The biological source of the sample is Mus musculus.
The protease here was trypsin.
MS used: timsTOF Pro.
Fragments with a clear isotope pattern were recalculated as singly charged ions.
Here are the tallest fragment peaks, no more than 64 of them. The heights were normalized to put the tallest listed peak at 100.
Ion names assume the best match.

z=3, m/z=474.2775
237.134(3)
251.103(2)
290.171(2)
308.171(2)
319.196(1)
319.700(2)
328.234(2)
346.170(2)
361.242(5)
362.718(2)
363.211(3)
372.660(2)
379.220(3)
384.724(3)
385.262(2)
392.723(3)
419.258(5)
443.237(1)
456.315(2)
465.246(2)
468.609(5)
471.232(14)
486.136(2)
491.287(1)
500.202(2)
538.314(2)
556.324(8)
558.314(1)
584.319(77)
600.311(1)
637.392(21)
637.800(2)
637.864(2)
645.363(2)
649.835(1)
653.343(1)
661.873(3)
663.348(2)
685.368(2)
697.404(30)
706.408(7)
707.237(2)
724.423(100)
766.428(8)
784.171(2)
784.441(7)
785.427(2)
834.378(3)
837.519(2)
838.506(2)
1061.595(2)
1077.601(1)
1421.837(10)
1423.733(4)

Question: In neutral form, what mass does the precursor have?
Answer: In daltons, 1419.811, from (m/z − 1.00728) × 3.

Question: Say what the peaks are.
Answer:
ion	m/z
y2	361.242
y4	637.392
y4^2+	319.196
y5	724.423
y5^2+	362.718
y6	837.519
y6^2+	419.258
b2	237.134
b3	308.171
b4	471.232
b5	584.319
b6	697.404
b7	784.441
b7^2+	392.723
b10^2+	637.864
y3-H2O	456.315
y5-H2O	706.408
b7-H2O	766.428
b8-H2O^2+	465.246
a4	443.237
a5	556.324
precursor-NH3^3+	468.609
internal SY	251.103
internal YLK(+86.04)	491.287

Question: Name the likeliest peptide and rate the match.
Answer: VHAYIISYLK(+86.04)K [0.85]

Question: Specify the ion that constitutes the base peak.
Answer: The peak at m/z 724.423 is the ion y5, which here means the last 5 residues (SYLKK), charge 1+.

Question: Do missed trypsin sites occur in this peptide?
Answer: Count: 0.